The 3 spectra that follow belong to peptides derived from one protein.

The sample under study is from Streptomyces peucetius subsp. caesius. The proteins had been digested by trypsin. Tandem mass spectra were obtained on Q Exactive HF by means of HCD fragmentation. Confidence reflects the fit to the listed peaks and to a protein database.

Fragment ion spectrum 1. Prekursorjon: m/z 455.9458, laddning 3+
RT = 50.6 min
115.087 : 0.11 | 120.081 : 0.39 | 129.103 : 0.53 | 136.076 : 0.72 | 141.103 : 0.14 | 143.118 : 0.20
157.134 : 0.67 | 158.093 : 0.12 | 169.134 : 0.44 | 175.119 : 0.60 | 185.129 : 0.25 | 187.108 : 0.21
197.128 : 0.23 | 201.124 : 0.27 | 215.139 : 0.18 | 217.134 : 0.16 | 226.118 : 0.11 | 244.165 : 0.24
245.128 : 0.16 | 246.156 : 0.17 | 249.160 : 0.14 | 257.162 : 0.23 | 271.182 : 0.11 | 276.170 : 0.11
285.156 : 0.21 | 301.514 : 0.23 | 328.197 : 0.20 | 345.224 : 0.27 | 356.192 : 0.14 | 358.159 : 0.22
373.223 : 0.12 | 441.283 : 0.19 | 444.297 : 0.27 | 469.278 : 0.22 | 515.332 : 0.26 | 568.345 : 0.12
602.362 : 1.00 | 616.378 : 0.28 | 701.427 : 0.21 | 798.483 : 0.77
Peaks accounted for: [(175.12, "y_1+"), (246.16, "y_2+"), (345.22, "y_3+"), (444.30, "y_4+"), (515.33, "y_5+"), (602.36, "y_6+"), (701.43, "y_7+"), (798.48, "y_8+"), (185.13, "b_2+"), (356.19, "b_5+"), (469.28, "b_6+"), (568.35, "b_7+"), (158.09, "y_1-NH3+"), (328.20, "y_3-NH3+"), (157.13, "a_2+"), (441.28, "a_6+"), (169.13, "VP-CO internal"), (187.11, "VS internal"), (197.13, "VP internal"), (285.16, "LGGG internal")]
Suggested sequence: ALGGGIVPVSAVVAR
Confidence in the match: 99%

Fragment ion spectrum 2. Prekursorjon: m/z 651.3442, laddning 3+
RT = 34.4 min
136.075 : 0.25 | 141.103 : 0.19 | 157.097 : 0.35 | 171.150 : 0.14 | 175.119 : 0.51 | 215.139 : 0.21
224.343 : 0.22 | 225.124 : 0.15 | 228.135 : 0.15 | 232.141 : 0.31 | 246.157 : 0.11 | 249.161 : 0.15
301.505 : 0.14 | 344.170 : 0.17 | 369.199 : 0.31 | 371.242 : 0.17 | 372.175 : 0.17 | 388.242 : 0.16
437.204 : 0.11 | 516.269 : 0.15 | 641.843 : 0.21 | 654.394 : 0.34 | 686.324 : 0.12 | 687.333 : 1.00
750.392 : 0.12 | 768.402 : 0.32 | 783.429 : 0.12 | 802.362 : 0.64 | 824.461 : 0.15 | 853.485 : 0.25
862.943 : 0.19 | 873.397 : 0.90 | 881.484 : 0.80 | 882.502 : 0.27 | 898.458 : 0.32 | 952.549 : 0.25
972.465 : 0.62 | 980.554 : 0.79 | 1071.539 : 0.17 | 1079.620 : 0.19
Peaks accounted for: [(175.12, "y_1+"), (232.14, "y_2+"), (369.20, "y_3+"), (516.27, "y_4+"), (687.33, "y_6+"), (344.17, "y_6++"), (802.36, "y_7+"), (873.40, "y_8+"), (437.20, "y_8++"), (972.47, "y_9+"), (1071.54, "y_10+"), (862.94, "y_16++"), (898.46, "y_17++"), (157.10, "b_2+"), (228.14, "b_3+"), (768.40, "b_8+"), (881.48, "b_9+"), (980.55, "b_10+"), (1079.62, "b_11+"), (750.39, "b_8-H2O+"), (853.49, "a_9+"), (215.14, "TI internal")]
Suggested sequence: GVAPDRATIVVADGNFHGR
Confidence in the match: 99%

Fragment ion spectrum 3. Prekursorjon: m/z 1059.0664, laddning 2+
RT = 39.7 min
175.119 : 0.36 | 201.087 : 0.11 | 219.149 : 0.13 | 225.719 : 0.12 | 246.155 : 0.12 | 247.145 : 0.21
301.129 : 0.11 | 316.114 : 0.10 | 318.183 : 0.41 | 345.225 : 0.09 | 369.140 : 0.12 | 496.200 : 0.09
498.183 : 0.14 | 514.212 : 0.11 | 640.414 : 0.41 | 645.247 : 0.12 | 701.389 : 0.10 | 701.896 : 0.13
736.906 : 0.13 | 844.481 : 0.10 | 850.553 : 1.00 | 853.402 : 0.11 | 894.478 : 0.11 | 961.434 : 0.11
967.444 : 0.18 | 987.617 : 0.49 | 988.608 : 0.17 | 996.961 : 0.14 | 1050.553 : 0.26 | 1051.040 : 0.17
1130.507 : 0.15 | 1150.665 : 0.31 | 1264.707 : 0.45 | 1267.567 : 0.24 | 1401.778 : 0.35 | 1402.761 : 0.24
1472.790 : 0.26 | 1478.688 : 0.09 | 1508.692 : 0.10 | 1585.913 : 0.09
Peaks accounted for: [(175.12, "y_1+"), (246.16, "y_2+"), (345.23, "y_3+"), (640.41, "y_6+"), (850.55, "y_8+"), (987.62, "y_9+"), (1150.67, "y_10+"), (1264.71, "y_11+"), (1401.78, "y_12+"), (701.39, "y_12++"), (1472.79, "y_13+"), (736.91, "y_13++"), (1585.91, "y_14+"), (201.09, "b_2+"), (853.40, "b_8+"), (967.44, "b_9+"), (1130.51, "b_10+"), (1267.57, "b_11+"), (514.21, "b_5-H2O+"), (1050.55, "prec-NH3++"), (301.13, "YH internal"), (701.90, "y_12++ isotope")]
Suggested sequence: AEETTLAHNYHPLPVVVAR
Confidence in the match: 99%

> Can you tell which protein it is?
ornithine aminotransferase (rocD, A0ABY6IER2).

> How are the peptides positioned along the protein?
AEETTLAHNYHPLPVVVAR (18-36), GVAPDRATIVVADGNFHGR (134-152), ALGGGIVPVSAVVAR (264-278).

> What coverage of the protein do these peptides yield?
53 of 407 residues; coverage 13%.